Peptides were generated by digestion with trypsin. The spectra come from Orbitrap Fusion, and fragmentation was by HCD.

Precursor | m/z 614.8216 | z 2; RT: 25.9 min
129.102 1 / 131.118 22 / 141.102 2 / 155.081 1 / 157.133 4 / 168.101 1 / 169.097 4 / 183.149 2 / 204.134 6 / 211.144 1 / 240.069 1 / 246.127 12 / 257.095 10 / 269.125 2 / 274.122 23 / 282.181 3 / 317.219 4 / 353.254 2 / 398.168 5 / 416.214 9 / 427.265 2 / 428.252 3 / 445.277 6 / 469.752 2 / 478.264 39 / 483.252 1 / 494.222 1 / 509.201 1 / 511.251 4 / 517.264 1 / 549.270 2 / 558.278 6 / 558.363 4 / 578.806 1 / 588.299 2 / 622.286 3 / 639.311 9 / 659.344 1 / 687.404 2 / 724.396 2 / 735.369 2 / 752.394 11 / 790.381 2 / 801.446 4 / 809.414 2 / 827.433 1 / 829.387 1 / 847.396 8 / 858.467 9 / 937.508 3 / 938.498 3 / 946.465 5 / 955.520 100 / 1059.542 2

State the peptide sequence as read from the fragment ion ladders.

The precursor ion (m/z 614.8216, charge 2+) has a neutral mass of 1227.629 Da.

The y ions, taken from the C-terminus, build up from water plus a proton (19.018):
y2 204.134: +185.116 = a gap that may be G + K (this step gives no order)
y3 317.219: +113.085 = L/I
y4 445.277: +128.058 = Q
y5 558.363: +113.086 = L/I
y6 687.404: +129.041 = E
y7 801.446: +114.042 = N
y8 858.467: +57.021 = G
y9 955.520: +97.053 = P
Gap from the last y ion to MH+: 273.12 = a gap that may be C(+57.02) + L/I, or S + W (this step gives no order)

These steps get as far as <273.12>PGNELQL<185.116>, leaving the gaps open. L is written for L/I.

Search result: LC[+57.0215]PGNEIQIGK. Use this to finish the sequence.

Gap 273.12 -> LC[+57.0215] (273.115)
Gap 185.116 -> GK (185.116)
Its calculated mass is 1227.628 Da, and the precursor gives 1227.629.

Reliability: very strong, 99%
Interpreted peaks:
204.134 → y2 +GK
317.219 → y3 +I
445.277 → y4 +Q
558.363 → y5 +I
687.404 → y6 +E
801.446 → y7 +N
858.467 → y8 +G
955.520 → y9 +P
478.264 → y9++
558.278 → y10++ +C[+57.0215]
274.122 → b2 +LC[+57.0215]
129.102 → y1-H2O
427.265 → y4-H2O
428.252 → y4-NH3
937.508 → y9-H2O
938.498 → y9-NH3
469.752 → y9-NH3++
549.270 → y10-H2O++
246.127 → a2
155.081 → int PG
269.125 → int PGN
398.168 → int PGNE
511.251 → int PGNEI
639.311 → int PGNEIQ